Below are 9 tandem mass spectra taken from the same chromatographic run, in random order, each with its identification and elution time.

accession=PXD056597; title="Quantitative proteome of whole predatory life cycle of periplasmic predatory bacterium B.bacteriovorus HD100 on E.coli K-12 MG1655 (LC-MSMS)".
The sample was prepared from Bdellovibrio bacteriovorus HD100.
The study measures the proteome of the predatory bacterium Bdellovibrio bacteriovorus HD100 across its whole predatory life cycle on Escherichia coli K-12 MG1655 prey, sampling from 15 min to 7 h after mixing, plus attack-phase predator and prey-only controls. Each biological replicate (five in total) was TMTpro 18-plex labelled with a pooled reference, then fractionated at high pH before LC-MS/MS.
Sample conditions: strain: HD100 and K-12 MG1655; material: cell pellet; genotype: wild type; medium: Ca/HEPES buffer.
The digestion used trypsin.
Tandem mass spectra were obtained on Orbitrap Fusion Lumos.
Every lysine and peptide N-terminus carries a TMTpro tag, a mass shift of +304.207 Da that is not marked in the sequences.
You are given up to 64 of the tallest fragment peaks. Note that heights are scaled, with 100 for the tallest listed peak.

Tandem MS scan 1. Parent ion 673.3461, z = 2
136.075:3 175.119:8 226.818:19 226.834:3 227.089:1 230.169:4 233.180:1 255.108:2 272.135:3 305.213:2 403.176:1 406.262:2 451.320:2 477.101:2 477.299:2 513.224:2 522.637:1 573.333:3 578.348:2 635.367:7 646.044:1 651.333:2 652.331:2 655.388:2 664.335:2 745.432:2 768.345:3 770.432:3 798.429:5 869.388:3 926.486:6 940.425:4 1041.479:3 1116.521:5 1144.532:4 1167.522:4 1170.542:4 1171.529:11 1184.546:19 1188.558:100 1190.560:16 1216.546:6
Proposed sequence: TATGYQMNR (prob. 0.99)
Peaks accounted for:
136.075 3 imm. Y
175.119 8 y1
226.818 19 unassigned
226.834 3 unassigned
227.089 1 unassigned
230.169 4 unassigned
233.180 1 unassigned
255.108 2 unassigned
272.135 3 y2-17
305.213 2 tag ion
403.176 1 y3-17
406.262 2 b1
451.320 2 unassigned
477.101 2 unassigned
477.299 2 b2
513.224 2 unassigned
522.637 1 unassigned
573.333 3 unassigned
578.348 2 b3
635.367 7 b4
646.044 1 unassigned
651.333 2 unassigned
652.331 2 unassigned
655.388 2 unassigned
664.335 2 precursor-18(2+)
745.432 2 unassigned
768.345 3 y6
770.432 3 a5
798.429 5 b5
869.388 3 y7
926.486 6 b6
940.425 4 y8
1041.479 3 unassigned
1116.521 5 unassigned
1144.532 4 unassigned
1167.522 4 unassigned
1170.542 4 unassigned
1171.529 11 unassigned
1184.546 19 unassigned
1188.558 100 unassigned
1190.560 16 unassigned
1216.546 6 unassigned
Elution time: 36.3 minutes

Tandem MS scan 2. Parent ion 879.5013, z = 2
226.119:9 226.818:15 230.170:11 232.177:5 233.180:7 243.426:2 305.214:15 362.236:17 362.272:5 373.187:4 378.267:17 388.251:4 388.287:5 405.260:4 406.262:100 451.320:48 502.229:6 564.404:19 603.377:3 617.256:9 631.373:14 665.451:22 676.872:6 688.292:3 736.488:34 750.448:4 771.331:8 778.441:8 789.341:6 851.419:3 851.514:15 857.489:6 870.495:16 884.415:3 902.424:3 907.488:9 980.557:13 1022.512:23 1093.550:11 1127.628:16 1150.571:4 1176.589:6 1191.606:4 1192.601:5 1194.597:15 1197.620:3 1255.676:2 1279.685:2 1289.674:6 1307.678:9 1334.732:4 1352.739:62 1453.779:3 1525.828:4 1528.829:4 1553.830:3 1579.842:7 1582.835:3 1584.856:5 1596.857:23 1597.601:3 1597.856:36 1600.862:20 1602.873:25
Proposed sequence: TPQFEDATIK (prob. 0.99)
Peaks accounted for:
226.119 9 PQ internal
226.818 15 unassigned
230.170 11 unassigned
232.177 5 unassigned
233.180 7 unassigned
243.426 2 unassigned
305.214 15 tag ion
362.236 17 unassigned
362.272 5 unassigned
373.187 4 PQF internal
378.267 17 a1
388.251 4 unassigned
388.287 5 unassigned
405.260 4 unassigned
406.262 100 b1
451.320 48 y1
502.229 6 PQFE internal
564.404 19 y2
603.377 3 a3
617.256 9 PQFED internal
631.373 14 b3
665.451 22 y3
676.872 6 y9(2+)
688.292 3 PQFEDA internal
736.488 34 y4
750.448 4 a4
771.331 8 unassigned
778.441 8 b4
789.341 6 unassigned
851.419 3 unassigned
851.514 15 y5
857.489 6 unassigned
870.495 16 precursor-18(2+)
884.415 3 unassigned
902.424 3 unassigned
907.488 9 b5
980.557 13 y6
1022.512 23 b6
1093.550 11 b7
1127.628 16 y7
1150.571 4 unassigned
1176.589 6 b8-18
1191.606 4 unassigned
1192.601 5 unassigned
1194.597 15 b8
1197.620 3 unassigned
1255.676 2 y8
1279.685 2 a9
1289.674 6 b9-18
1307.678 9 b9
1334.732 4 y9-18
1352.739 62 y9
1453.779 3 unassigned
1525.828 4 unassigned
1528.829 4 unassigned
1553.830 3 unassigned
1579.842 7 unassigned
1582.835 3 unassigned
1584.856 5 unassigned
1596.857 23 unassigned
1597.601 3 unassigned
1597.856 36 unassigned
1600.862 20 unassigned
1602.873 25 unassigned
Elution time: 62.4 minutes

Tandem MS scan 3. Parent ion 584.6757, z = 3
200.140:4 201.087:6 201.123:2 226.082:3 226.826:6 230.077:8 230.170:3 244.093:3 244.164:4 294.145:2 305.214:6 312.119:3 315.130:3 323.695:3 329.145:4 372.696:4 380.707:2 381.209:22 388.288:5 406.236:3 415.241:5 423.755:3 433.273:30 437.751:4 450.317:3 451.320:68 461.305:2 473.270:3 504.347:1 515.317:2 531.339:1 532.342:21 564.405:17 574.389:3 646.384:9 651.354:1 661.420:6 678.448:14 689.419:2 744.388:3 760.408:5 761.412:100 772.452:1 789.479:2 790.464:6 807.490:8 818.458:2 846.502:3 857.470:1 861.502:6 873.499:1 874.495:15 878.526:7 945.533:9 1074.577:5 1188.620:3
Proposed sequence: QVNDIAENIK (prob. 0.99)
Peaks accounted for:
200.140 4 unassigned
201.087 6 AE internal
201.123 2 unassigned
226.082 3 EN-18 internal
226.826 6 unassigned
230.077 8 ND internal
230.170 3 unassigned
244.093 3 EN internal
244.164 4 unassigned
294.145 2 unassigned
305.214 6 tag ion
312.119 3 unassigned
315.130 3 AEN internal
323.695 3 unassigned
329.145 4 VND internal
372.696 4 unassigned
380.707 2 unassigned
381.209 22 unassigned
388.288 5 unassigned
406.236 3 unassigned
415.241 5 unassigned
423.755 3 unassigned
433.273 30 b1
437.751 4 unassigned
450.317 3 unassigned
451.320 68 y1
461.305 2 unassigned
473.270 3 unassigned
504.347 1 a2
515.317 2 b2-17
531.339 1 unassigned
532.342 21 b2
564.405 17 y2
574.389 3 unassigned
646.384 9 b3
651.354 1 unassigned
661.420 6 y3-17
678.448 14 y3
689.419 2 unassigned
744.388 3 b4-17
760.408 5 unassigned
761.412 100 b4
772.452 1 unassigned
789.479 2 y4-18
790.464 6 y4-17
807.490 8 y4
818.458 2 unassigned
846.502 3 a5
857.470 1 b5-17
861.502 6 y5-17
873.499 1 unassigned
874.495 15 b5
878.526 7 y5
945.533 9 b6
1074.577 5 b7
1188.620 3 b8
Elution time: 61.5 minutes

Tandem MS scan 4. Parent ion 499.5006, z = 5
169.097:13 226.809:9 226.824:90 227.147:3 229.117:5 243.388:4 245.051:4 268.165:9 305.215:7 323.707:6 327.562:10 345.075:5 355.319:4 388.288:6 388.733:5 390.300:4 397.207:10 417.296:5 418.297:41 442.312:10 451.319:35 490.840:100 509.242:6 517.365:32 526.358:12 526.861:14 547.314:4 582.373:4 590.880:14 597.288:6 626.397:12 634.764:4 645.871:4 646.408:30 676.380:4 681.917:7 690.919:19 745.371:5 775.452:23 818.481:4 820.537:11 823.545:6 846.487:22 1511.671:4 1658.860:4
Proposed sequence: LVEEAPAVEAEAPKK (prob. 0.99)
Peaks accounted for:
169.097 13 AP internal
226.809 9 unassigned
226.824 90 unassigned
227.147 3 unassigned
229.117 5 VE internal
243.388 4 unassigned
245.051 4 unassigned
268.165 9 PAV internal
305.215 7 tag ion
323.707 6 unassigned
327.562 10 y3(3+)
345.075 5 unassigned
355.319 4 unassigned
388.288 6 unassigned
388.733 5 unassigned
390.300 4 a1
397.207 10 PAVE internal
417.296 5 unassigned
418.297 41 b1
442.312 10 y2(2+)
451.319 35 y1
490.840 100 y3(2+)
509.242 6 unassigned
517.365 32 b2
526.358 12 y4(2+)
526.861 14 y4(2+)+i
547.314 4 unassigned
582.373 4 unassigned
590.880 14 y5(2+)
597.288 6 PAVEAE internal
626.397 12 y6(2+)
634.764 4 unassigned
645.871 4 unassigned
646.408 30 b3
676.380 4 unassigned
681.917 7 y7-18(2+)
690.919 19 y7(2+)
745.371 5 unassigned
775.452 23 b4
818.481 4 unassigned
820.537 11 unassigned
823.545 6 unassigned
846.487 22 b5
1511.671 4 unassigned
1658.860 4 unassigned
Elution time: 63.7 minutes

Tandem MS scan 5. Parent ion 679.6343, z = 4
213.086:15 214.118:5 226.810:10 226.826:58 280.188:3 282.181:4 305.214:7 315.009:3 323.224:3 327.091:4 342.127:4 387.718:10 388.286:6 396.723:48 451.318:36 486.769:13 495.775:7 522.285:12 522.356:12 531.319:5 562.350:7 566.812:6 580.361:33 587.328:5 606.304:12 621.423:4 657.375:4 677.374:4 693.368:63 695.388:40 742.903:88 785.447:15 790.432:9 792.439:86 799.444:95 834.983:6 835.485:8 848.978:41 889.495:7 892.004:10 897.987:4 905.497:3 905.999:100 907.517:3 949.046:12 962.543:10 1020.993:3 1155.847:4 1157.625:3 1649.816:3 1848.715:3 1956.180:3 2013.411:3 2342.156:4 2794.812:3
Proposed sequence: GEDGQILRPDVIVNLPDEK (prob. 0.99)
Peaks accounted for:
213.086 15 PD internal
214.118 5 VN internal
226.810 10 unassigned
226.826 58 unassigned
280.188 3 unassigned
282.181 4 unassigned
305.214 7 tag ion
315.009 3 unassigned
323.224 3 unassigned
327.091 4 unassigned
342.127 4 PDE internal
387.718 10 y4-18(2+)
388.286 6 unassigned
396.723 48 y4(2+)
451.318 36 y1
486.769 13 unassigned
495.775 7 unassigned
522.285 12 unassigned
522.356 12 unassigned
531.319 5 unassigned
562.350 7 y2-18
566.812 6 unassigned
580.361 33 y2
587.328 5 b8(2+)
606.304 12 b3
621.423 4 unassigned
657.375 4 unassigned
677.374 4 y3-18
693.368 63 b10(2+)
695.388 40 y3
742.903 88 b11(2+)
785.447 15 unassigned
790.432 9 b12-18(2+)
792.439 86 y4
799.444 95 b12(2+)
834.983 6 unassigned
835.485 8 unassigned
848.978 41 b13(2+)
889.495 7 unassigned
892.004 10 unassigned
897.987 4 unassigned
905.497 3 unassigned
905.999 100 b14(2+)
907.517 3 unassigned
949.046 12 unassigned
962.543 10 b15(2+)
1020.993 3 unassigned
1155.847 4 unassigned
1157.625 3 unassigned
1649.816 3 unassigned
1848.715 3 unassigned
1956.180 3 unassigned
2013.411 3 unassigned
2342.156 4 unassigned
2794.812 3 unassigned
Elution time: 78.1 minutes

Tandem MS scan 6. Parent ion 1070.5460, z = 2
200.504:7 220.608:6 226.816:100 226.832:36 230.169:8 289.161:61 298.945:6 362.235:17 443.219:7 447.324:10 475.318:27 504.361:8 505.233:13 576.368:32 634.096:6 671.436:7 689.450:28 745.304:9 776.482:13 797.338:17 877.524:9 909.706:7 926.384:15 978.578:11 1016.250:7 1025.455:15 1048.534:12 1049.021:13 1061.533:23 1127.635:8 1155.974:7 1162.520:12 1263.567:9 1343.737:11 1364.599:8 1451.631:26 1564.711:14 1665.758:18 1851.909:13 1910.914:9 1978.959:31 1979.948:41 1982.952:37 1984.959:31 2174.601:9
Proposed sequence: GITISTTHVEYETDNR (prob. 0.99)
Peaks accounted for:
200.504 7 unassigned
220.608 6 unassigned
226.816 100 unassigned
226.832 36 unassigned
230.169 8 unassigned
289.161 61 y2
298.945 6 unassigned
362.235 17 b1
443.219 7 unassigned
447.324 10 a2
475.318 27 b2
504.361 8 unassigned
505.233 13 y4
576.368 32 b3
634.096 6 unassigned
671.436 7 b4-18
689.450 28 b4
745.304 9 unassigned
776.482 13 b5
797.338 17 y6
877.524 9 b6
909.706 7 unassigned
926.384 15 y7
978.578 11 b7
1016.250 7 unassigned
1025.455 15 y8
1048.534 12 unassigned
1049.021 13 unassigned
1061.533 23 precursor-18(2+)
1127.635 8 unassigned
1155.974 7 unassigned
1162.520 12 y9
1263.567 9 y10
1343.737 11 b10
1364.599 8 y11
1451.631 26 y12
1564.711 14 y13
1665.758 18 y14
1851.909 13 b14
1910.914 9 unassigned
1978.959 31 unassigned
1979.948 41 unassigned
1982.952 37 unassigned
1984.959 31 unassigned
2174.601 9 unassigned
Elution time: 54.3 minutes

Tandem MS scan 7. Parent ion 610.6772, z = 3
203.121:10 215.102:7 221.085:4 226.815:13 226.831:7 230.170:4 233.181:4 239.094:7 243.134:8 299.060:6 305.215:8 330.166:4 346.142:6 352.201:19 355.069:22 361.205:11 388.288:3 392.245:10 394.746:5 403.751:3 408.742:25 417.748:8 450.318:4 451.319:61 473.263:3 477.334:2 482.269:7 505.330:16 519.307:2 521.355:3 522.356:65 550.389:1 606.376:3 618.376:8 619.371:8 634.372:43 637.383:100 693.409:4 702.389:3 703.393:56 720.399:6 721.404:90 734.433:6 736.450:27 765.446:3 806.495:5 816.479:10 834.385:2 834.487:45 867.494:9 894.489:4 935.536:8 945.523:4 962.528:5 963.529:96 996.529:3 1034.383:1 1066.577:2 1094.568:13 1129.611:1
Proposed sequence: SLESLEMVDAK (prob. 0.99)
Peaks accounted for:
203.121 10 unassigned
215.102 7 VD internal
221.085 4 unassigned
226.815 13 unassigned
226.831 7 unassigned
230.170 4 unassigned
233.181 4 unassigned
239.094 7 unassigned
243.134 8 LE internal
299.060 6 unassigned
305.215 8 tag ion
330.166 4 LES internal
346.142 6 MVD internal
352.201 19 unassigned
355.069 22 unassigned
361.205 11 unassigned
388.288 3 unassigned
392.245 10 b1
394.746 5 unassigned
403.751 3 unassigned
408.742 25 unassigned
417.748 8 unassigned
450.318 4 unassigned
451.319 61 y1
473.263 3 unassigned
477.334 2 a2
482.269 7 unassigned
505.330 16 b2
519.307 2 unassigned
521.355 3 unassigned
522.356 65 y2
550.389 1 unassigned
606.376 3 a3
618.376 8 unassigned
619.371 8 y3-18
634.372 43 b3
637.383 100 y3
693.409 4 a4
702.389 3 unassigned
703.393 56 b4-18
720.399 6 unassigned
721.404 90 b4
734.433 6 unassigned
736.450 27 y4
765.446 3 unassigned
806.495 5 a5
816.479 10 b5-18
834.385 2 unassigned
834.487 45 b5
867.494 9 y5
894.489 4 unassigned
935.536 8 a6
945.523 4 b6-18
962.528 5 unassigned
963.529 96 b6
996.529 3 y6
1034.383 1 unassigned
1066.577 2 a7
1094.568 13 b7
1129.611 1 unassigned
Elution time: 74.5 minutes

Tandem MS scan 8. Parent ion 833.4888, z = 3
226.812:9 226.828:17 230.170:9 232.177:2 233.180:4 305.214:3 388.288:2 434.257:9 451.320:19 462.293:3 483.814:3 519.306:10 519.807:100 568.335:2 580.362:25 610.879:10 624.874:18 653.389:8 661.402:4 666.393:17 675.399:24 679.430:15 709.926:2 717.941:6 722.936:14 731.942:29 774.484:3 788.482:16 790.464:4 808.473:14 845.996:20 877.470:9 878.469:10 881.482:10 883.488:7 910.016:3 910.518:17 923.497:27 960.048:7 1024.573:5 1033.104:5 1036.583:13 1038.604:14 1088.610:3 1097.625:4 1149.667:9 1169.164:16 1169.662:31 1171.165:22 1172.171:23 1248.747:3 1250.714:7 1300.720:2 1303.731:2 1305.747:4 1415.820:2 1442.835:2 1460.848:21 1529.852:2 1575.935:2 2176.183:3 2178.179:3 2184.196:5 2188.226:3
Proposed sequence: EGKDPLTLIDEVEK (prob. 0.99)
Peaks accounted for:
226.812 9 unassigned
226.828 17 unassigned
230.170 9 unassigned
232.177 2 unassigned
233.180 4 unassigned
305.214 3 tag ion
388.288 2 unassigned
434.257 9 b1
451.320 19 y1
462.293 3 b3(2+)
483.814 3 unassigned
519.306 10 unassigned
519.807 100 b4(2+)
568.335 2 b5(2+)
580.362 25 y2
610.879 10 unassigned
624.874 18 b6(2+)
653.389 8 PLTLID internal
661.402 4 unassigned
666.393 17 b7-18(2+)
675.399 24 b7(2+)
679.430 15 y3
709.926 2 unassigned
717.941 6 unassigned
722.936 14 b8-18(2+)
731.942 29 b8(2+)
774.484 3 unassigned
788.482 16 b9(2+)
790.464 4 y4-18
808.473 14 y4
845.996 20 b10(2+)
877.470 9 unassigned
878.469 10 unassigned
881.482 10 unassigned
883.488 7 unassigned
910.016 3 unassigned
910.518 17 b11(2+)
923.497 27 y5
960.048 7 b12(2+)
1024.573 5 b13(2+)
1033.104 5 y13(2+)
1036.583 13 y6
1038.604 14 b4
1088.610 3 unassigned
1097.625 4 unassigned
1149.667 9 y7
1169.164 16 unassigned
1169.662 31 unassigned
1171.165 22 unassigned
1172.171 23 unassigned
1248.747 3 b6
1250.714 7 y8
1300.720 2 unassigned
1303.731 2 unassigned
1305.747 4 unassigned
1415.820 2 unassigned
1442.835 2 y10-18
1460.848 21 y10
1529.852 2 unassigned
1575.935 2 unassigned
2176.183 3 unassigned
2178.179 3 unassigned
2184.196 5 unassigned
2188.226 3 unassigned
Elution time: 83.1 minutes

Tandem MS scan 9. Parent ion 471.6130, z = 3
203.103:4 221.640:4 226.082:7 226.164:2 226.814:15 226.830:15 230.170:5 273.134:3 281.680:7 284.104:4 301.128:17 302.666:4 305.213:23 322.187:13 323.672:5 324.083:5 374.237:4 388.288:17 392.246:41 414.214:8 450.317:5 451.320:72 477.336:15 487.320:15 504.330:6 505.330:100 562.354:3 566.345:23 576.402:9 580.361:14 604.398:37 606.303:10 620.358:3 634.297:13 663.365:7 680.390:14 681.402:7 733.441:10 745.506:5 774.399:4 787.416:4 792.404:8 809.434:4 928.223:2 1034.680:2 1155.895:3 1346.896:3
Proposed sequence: SLVENDK (prob. 0.98)
Peaks accounted for:
203.103 4 unassigned
221.640 4 unassigned
226.082 7 unassigned
226.164 2 y1(2+)
226.814 15 unassigned
226.830 15 unassigned
230.170 5 unassigned
273.134 3 unassigned
281.680 7 unassigned
284.104 4 unassigned
301.128 17 unassigned
302.666 4 unassigned
305.213 23 tag ion
322.187 13 unassigned
323.672 5 unassigned
324.083 5 unassigned
374.237 4 unassigned
388.288 17 unassigned
392.246 41 b1
414.214 8 unassigned
450.317 5 unassigned
451.320 72 y1
477.336 15 a2
487.320 15 b2-18
504.330 6 unassigned
505.330 100 b2
562.354 3 unassigned
566.345 23 y2
576.402 9 a3
580.361 14 unassigned
604.398 37 b3
606.303 10 unassigned
620.358 3 unassigned
634.297 13 unassigned
663.365 7 y3-17
680.390 14 y3
681.402 7 unassigned
733.441 10 b4
745.506 5 unassigned
774.399 4 unassigned
787.416 4 unassigned
792.404 8 y4-17
809.434 4 y4
928.223 2 unassigned
1034.680 2 unassigned
1155.895 3 unassigned
1346.896 3 unassigned
Elution time: 48.8 minutes